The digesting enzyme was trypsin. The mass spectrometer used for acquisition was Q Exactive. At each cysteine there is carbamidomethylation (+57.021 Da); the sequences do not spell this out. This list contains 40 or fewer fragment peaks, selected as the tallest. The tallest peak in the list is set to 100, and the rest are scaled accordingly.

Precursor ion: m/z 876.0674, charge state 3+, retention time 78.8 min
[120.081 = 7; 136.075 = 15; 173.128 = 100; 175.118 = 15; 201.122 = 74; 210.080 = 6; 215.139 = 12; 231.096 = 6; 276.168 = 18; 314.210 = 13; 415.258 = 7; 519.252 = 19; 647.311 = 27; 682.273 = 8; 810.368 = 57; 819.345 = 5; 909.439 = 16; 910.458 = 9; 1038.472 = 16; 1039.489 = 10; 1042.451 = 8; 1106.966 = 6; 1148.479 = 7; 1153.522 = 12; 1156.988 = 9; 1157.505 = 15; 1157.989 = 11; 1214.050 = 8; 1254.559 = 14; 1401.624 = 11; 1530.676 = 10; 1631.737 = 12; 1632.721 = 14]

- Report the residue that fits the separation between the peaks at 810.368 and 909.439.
  The step is 99.071; valine (V) has residue mass 99.068 and matches it.

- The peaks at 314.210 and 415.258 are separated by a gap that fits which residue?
  Peak-to-peak difference 101.048; matches threonine (T), residue mass 101.048.

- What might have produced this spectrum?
  1. SLLTEADAGHTEFTDEVYQNETR (confident)

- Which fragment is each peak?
  175.118 = y1; 276.168 = y2; 519.252 = y4; 647.311 = y5; 810.368 = y6; 909.439 = y7; 1038.472 = y8; 1153.522 = y9; 1254.559 = y10; 1401.624 = y11; 1530.676 = y12; 1631.737 = y13; 1156.988 = y20²⁺; 201.122 = b2; 314.210 = b3; 415.258 = b4; 1148.479 = y20-NH3²⁺; 173.128 = a2; 215.139 = int(LT); 231.096 = int(TE); 120.081 = immonium F; 136.075 = immonium Y

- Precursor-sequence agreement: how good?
  The theoretical m/z is 876.0683, which gives an error of -1.0 ppm.

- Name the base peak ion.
  For m/z 173.128, the assignment is a2: the first 2 residues (SL), charge 1+, minus CO.

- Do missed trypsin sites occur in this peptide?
  No, none.